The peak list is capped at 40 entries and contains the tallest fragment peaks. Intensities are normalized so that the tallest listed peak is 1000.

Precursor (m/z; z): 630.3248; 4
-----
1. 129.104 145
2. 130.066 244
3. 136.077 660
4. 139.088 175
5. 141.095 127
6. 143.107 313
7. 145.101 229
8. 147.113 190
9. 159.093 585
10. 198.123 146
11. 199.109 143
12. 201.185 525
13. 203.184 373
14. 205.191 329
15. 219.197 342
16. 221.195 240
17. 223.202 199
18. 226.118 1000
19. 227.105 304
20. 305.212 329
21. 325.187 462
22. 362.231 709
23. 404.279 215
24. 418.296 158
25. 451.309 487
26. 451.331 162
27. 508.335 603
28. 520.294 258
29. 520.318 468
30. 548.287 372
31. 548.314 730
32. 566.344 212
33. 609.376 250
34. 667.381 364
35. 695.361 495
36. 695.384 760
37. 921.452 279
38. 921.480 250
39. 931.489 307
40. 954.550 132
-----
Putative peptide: (itraq8)-GWFPEPQVYWEDATGK(itraq8) (0.90)
Formula: C105[13C]14H168N26[15N]2O32; Observed mass: 2517.270 Da
Matched peaks:
immonium Y: 136.077
immonium W: 159.093
tag ion: 305.212
int(PQV): 325.187
b1: 362.231
y2: 508.335
a2: 520.318
b2: 548.314
y3: 609.376
a3: 667.381
b3: 695.384
b5: 921.480

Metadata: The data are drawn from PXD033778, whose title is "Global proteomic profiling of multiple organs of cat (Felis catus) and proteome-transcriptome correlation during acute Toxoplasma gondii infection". Organism(s): Felis catus. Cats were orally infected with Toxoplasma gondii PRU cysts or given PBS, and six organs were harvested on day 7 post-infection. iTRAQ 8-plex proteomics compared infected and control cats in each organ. Sample conditions: time: 7 days post-infection. Digestion of the proteins employed trypsin. Analysis was carried out on TripleTOF 5600.